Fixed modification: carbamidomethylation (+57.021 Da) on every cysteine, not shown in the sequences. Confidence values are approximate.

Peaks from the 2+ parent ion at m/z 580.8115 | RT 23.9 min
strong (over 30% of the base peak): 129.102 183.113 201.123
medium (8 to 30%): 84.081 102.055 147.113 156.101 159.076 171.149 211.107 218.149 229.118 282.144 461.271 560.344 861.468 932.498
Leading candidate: EVASDVVDKAK, 99%
Modified residues: none | Error: -0.0 ppm | Matched intensity: 82% | Bond coverage: 6 of 10 | Neutral mass: 1159.608 Da | Order taken from the database: E1-V2, S4-V6, D8-K9
What each peak is: 147.113 y1, 218.149 y2, 461.271 y4, 560.344 y5, 861.468 y8, 932.498 y9, 229.118 b2, 129.102 y1-H2O, 211.107 b2-H2O, 282.144 b3-H2O, 102.055 a1, 201.123 a2, 159.076 AS internal, 84.081 immonium K-NH3

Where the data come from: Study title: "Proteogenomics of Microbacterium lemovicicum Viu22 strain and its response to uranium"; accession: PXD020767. Taxon: Microbacterium sp. LEw-1055. Shotgun proteomics of the bacterium Microbacterium lemovicicum Viu22 exposed to 10 µM uranyl nitrate versus an untreated control, sampled at 30 min, 4 h and 24 h. Proteins were identified against a database derived from the strain's complete genome. Sample details: strain: Viu22. The digesting enzyme was trypsin. MS instrument: Q Exactive HF.